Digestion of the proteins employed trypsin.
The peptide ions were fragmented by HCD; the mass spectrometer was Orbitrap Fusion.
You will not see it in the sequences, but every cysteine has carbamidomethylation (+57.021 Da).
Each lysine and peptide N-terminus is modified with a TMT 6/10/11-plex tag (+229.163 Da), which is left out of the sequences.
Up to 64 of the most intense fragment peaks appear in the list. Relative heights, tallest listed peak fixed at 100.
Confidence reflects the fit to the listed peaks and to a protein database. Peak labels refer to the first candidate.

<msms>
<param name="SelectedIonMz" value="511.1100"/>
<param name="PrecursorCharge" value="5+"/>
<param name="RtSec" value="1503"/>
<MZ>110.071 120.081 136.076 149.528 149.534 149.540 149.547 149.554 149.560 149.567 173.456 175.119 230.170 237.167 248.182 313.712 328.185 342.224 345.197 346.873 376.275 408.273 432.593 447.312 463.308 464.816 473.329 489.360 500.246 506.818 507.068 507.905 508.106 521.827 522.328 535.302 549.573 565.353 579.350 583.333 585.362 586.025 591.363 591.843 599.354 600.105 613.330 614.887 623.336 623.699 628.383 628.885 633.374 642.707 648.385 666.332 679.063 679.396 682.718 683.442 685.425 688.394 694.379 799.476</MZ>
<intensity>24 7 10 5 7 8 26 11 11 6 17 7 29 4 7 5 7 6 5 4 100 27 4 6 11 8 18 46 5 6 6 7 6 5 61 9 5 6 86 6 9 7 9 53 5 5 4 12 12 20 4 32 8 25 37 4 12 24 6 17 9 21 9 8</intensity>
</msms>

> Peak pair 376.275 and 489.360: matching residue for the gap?
The gap equals 113.085 and corresponds to leucine or isoleucine (L/I), which has a residue mass of 113.084.

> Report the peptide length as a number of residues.
The peptide is 16 residues long.

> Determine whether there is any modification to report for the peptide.
No modification to report.

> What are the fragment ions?
- y1 +K, 376.275
- y2 +I, 489.360
- y3^2+ +H, 313.712
- y4 +G, 683.442
- y4^2+, 342.224
- y7^2+ +DRD, 535.302
- y8^2+ +L, 591.843
- y9^2+ +L, 648.385
- y9^3+, 432.593
- b1 +D, 345.197
- b3^2+ +LK, 408.273
- b4^2+ +L, 464.816
- b5^2+ +D, 522.328
- b6^2+ +N, 579.350
- b7^2+ +V, 628.885
- b8^2+ +L, 685.425
- b10^2+ +LD, 799.476
- b11^3+ +R, 585.362
- b12^3+ +D, 623.699
- b13^3+ +G, 642.707
- b14^3+ +H, 688.394
- y8-NH3^2+, 583.333
- LDRD internal, 500.246
- H immonium, 110.071
- cleaved tag, 230.170

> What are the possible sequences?
DLKLDNVLLDRDGHIK, 99%

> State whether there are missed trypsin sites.
2 (after K3 and R11).

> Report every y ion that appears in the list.
y1, y2, y3, y4, y7, y8 and y9.

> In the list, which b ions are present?
b1, b3, b4, b5, b6, b7, b8, b10, b11, b12, b13 and b14.

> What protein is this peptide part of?
Protein kinase C delta type (PRKCD, Q05655), residues 473 to 488.